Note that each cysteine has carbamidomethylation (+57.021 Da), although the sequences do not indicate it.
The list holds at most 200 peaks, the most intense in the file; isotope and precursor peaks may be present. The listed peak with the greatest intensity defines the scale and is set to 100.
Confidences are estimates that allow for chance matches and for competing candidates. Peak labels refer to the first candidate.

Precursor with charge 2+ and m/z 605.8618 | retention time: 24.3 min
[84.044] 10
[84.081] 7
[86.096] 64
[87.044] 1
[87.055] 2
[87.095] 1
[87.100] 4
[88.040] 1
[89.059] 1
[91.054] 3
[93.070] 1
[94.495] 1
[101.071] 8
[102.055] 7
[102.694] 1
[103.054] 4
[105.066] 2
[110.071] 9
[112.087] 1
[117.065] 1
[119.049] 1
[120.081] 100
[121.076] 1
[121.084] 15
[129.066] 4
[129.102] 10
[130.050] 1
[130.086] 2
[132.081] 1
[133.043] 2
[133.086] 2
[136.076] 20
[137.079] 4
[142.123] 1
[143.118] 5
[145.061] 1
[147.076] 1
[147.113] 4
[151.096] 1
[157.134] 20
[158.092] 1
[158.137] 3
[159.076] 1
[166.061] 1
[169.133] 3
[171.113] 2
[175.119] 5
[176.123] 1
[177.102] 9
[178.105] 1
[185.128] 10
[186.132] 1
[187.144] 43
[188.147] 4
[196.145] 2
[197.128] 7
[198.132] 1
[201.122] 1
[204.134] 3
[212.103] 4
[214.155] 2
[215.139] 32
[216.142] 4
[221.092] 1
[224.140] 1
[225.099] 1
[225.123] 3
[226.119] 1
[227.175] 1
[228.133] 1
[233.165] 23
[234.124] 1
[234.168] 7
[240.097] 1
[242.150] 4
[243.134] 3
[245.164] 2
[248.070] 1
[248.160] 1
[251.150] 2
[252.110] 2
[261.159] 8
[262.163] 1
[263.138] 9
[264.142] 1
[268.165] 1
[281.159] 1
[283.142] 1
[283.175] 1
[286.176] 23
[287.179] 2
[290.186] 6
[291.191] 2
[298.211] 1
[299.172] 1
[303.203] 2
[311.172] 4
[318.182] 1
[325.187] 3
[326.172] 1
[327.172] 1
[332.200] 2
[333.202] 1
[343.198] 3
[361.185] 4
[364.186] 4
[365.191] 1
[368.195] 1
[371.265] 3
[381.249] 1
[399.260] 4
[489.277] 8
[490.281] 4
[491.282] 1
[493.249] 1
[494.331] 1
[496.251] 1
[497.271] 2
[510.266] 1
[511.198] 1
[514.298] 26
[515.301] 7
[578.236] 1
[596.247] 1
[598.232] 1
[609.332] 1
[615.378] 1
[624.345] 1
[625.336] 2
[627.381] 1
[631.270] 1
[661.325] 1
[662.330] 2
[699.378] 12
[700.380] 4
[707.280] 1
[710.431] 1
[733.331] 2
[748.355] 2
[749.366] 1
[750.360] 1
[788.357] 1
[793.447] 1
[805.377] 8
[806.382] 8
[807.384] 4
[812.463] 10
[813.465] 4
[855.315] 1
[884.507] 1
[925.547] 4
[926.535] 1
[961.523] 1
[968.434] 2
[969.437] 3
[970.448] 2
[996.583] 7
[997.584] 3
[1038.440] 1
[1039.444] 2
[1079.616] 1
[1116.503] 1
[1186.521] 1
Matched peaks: [(147.113, "y1"), (204.134, "y2"), (303.203, "y3"), (514.298, "y5"), (699.378, "y7"), (812.463, "y8"), (925.547, "y9"), (996.583, "y10"), (215.139, "b2"), (286.176, "b3"), (399.260, "b4"), (129.102, "y1-H2O"), (130.086, "y1-NH3"), (497.271, "y5-NH3"), (625.336, "y6-NH3"), (197.128, "b2-H2O"), (268.165, "b3-H2O"), (381.249, "b4-H2O"), (494.331, "b5-H2O"), (187.144, "a2"), (371.265, "a4"), (283.142, "int. GQP"), (298.211, "int. IAI"), (299.172, "int. LGQ"), (311.172, "int. PNV"), (368.195, "int. PNVG"), (84.044, "immonium Q-NH3"), (84.081, "immonium K-NH3"), (86.096, "immonium L/I"), (87.055, "immonium N"), (101.071, "immonium Q"), (188.147, "a2 iso1"), (198.132, "b2-H2O iso1"), (216.142, "b2 iso1"), (287.179, "b3 iso1"), (515.301, "y5 iso1"), (700.380, "y7 iso1"), (813.465, "y8 iso1"), (997.584, "y10 iso1")]
Top candidate: TIAILGQPNVGK 99%
Chemical formula: C54H95N15O16 | Theoretical neutral mass: 1209.7081 Da | Precursor mass error: +0.8 ppm | Bonds covered: 8 of 11 | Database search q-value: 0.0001 | Protein: GTPase Der (der, O25505) | Organism: Helicobacter pylori | Precursor neutral mass: 1209.709 Da

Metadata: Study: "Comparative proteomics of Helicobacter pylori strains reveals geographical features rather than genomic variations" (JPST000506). The sample: organism: Helicobacter pylori. The peptides result from digestion with trypsin.